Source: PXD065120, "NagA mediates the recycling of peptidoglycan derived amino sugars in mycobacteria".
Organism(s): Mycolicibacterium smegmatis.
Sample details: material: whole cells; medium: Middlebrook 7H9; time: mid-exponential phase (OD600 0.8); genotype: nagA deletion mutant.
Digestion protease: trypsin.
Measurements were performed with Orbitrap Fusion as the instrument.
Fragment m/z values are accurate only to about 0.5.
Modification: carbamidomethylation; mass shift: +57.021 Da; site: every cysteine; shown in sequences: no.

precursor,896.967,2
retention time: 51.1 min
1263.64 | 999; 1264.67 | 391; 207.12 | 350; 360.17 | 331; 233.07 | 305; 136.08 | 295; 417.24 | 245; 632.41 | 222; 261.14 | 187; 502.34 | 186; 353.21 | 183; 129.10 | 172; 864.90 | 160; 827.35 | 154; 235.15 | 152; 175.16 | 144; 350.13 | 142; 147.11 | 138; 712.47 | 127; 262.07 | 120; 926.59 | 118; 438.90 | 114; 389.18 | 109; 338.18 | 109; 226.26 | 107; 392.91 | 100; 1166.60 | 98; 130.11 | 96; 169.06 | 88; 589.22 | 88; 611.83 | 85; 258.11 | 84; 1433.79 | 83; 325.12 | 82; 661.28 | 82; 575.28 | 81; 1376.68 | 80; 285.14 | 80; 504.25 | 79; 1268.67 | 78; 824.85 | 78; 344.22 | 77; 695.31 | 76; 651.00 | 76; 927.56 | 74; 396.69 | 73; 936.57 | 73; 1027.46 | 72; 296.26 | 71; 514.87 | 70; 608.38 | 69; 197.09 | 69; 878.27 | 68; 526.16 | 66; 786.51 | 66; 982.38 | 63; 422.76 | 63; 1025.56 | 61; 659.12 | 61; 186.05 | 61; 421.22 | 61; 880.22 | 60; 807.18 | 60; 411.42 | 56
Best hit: M(ox)LVGIPTEIKNNEYR
ID confidence: high
Modified residues: oxidation on M1
Chemical formula: C78H129N21O25S
Calculated mass: 1791.9189 Da
Bond coverage: 9 of 14
Species: Mycolicibacterium smegmatis
Order not fixed by the main ion series: M1-L2, T7-E8, I9-K10, N11-E13
Matched peaks: 136.08 imm(Y), 175.16 y1, 233.07 a2, 261.14 b2, 338.18 y2, 360.17 b3, 389.18 a4, 417.24 b4, 502.34 a5, 632.41 y10(2+), 695.31 y5, 936.57 y7, 1166.60 y9, 1263.64 y10, 1264.67 y10+i, 1376.68 y11, 1433.79 y12